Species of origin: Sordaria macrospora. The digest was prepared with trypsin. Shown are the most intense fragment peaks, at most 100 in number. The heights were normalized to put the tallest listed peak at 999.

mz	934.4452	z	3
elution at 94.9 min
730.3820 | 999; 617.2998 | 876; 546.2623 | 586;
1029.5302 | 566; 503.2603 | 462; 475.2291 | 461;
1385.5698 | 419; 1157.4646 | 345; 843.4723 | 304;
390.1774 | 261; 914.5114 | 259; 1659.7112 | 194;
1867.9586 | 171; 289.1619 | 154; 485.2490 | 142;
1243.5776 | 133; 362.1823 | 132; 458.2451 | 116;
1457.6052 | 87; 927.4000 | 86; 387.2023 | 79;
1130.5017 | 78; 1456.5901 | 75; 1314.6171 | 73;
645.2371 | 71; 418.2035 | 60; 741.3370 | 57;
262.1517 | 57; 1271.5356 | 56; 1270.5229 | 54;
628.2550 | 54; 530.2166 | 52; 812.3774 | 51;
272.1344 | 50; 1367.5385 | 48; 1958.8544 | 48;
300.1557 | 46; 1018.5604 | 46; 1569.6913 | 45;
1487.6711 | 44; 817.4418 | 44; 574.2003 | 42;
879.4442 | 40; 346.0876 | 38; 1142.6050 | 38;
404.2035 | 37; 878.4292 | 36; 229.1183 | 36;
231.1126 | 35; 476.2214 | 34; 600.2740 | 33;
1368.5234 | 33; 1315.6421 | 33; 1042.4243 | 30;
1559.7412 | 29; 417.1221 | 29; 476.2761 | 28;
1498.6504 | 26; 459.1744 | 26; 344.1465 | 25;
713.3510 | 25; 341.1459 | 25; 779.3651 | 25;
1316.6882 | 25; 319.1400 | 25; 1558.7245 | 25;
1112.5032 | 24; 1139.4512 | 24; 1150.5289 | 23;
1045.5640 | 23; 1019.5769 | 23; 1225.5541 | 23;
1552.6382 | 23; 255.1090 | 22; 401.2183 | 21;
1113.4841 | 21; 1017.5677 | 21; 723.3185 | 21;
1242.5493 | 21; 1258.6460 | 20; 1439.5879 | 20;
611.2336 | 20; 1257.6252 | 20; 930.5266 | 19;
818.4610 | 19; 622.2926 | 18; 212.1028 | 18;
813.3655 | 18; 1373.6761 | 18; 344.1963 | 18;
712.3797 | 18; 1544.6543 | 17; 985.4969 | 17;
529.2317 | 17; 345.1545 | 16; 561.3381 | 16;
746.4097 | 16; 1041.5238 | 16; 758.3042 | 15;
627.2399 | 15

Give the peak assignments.
229.1183 (int. DI) | 272.1344 (y2-NH3) | 289.1619 (y2) | 300.1557 (int. LAD) | 319.1400 (b4) | 341.1459 (int. PEN) | 344.1465 (int. DDI) | 346.0876 (int. DDD) | 362.1823 (a5) | 390.1774 (b5) | 417.1221 (int. ADDD) | 418.2035 (y3) | 459.1744 (int. DDDI) | 475.2291 (y4) | 485.2490 (b6-H2O) | 503.2603 (b6) | 529.2317 (y5-NH3) | 546.2623 (y5) | 600.2740 (y6-NH3) | 617.2998 (y6) | 628.2550 (int. PENGTE) | 712.3797 (y7-H2O) | 713.3510 (y7-NH3) | 730.3820 (y7) | 843.4723 (y8) | 914.5114 (y9) | 1029.5302 (y10) | 1112.5032 (b12-H2O) | 1113.4841 (b12-NH3) | 1130.5017 (b12) | 1142.6050 (y11) | 1243.5776 (b13) | 1257.6252 (y12) | 1314.6171 (b14) | 1487.6711 (y14) | 1558.7245 (y15) | 1559.7412 (y15 isotope) | 1659.7112 (b17) | 1958.8544 (b20)

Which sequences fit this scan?
GGFGALPENGTELADDDIDAILAAGENR
How sure: 0.99

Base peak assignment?
The ion y7 gives the peak at m/z 730.3820; it corresponds to the last 7 residues (LAAGENR), charge 1+.

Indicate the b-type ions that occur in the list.
b4, b5, b6, b12, b13, b14, b17 and b20.

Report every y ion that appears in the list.
y2, y3, y4, y5, y6, y7, y8, y9, y10, y11, y12, y14 and y15.